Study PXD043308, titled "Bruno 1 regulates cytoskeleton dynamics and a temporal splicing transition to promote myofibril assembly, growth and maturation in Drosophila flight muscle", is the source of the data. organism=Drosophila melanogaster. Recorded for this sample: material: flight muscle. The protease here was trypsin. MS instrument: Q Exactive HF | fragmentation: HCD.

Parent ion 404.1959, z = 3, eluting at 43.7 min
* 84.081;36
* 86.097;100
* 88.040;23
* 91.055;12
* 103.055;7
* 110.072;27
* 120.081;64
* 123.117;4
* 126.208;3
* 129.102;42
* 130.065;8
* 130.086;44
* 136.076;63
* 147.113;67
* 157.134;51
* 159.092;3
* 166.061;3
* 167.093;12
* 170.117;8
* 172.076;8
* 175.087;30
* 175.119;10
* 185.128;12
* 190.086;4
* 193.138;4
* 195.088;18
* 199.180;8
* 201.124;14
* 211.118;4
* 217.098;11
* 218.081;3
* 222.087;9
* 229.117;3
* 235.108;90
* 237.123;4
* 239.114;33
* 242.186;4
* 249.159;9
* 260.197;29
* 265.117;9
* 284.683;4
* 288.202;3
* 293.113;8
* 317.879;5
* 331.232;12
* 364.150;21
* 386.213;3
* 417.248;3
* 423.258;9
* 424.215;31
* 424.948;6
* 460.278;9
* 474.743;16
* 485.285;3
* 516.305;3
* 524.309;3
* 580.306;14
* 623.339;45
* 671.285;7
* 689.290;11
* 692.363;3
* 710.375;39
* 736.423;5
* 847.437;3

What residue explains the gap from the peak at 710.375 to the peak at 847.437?
For a gap of 137.062, the match is histidine (H), with residue mass 137.059.

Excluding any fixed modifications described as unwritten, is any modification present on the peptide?
No modification to report.

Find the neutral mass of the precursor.
Multiplying (m/z − 1.00728) by 3 gives a neutral mass of 1209.566 Da.

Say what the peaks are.
86.097 [imm(L/I)] | 235.108 [a_2] | 147.113 [y_1] | 120.081 [imm(F)] | 136.076 [imm(Y)] | 130.086 [y_1-17] | 129.102 [y_1-18] | 710.375 [y_6] | 84.081 [imm(K-17)] | 239.114 [TH internal] | 424.215 [y_7^2] | 260.197 [y_2] | 110.072 [imm(H)] | 88.040 [a_1] | 364.150 [b_3] | 195.088 [HG internal] | 474.743 [y_8^2] | 167.093 [HG-28 internal] | 423.258 [y_3] | 265.117 [TY internal] | 242.186 [y_2-18] | 211.118 [TH-28 internal] | 237.123 [TY-28 internal] | 524.309 [y_4] | 692.363 [y_6-18] | 847.437 [y_7]

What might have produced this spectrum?
DFTHGETYIK (confident, 99%)
Probably co-isolated: ALYEALK [z=2] - 185.128 [b_2] | 331.232 [y_3] | 460.278 [y_4] | 623.339 [y_5] | 736.423 [y_6]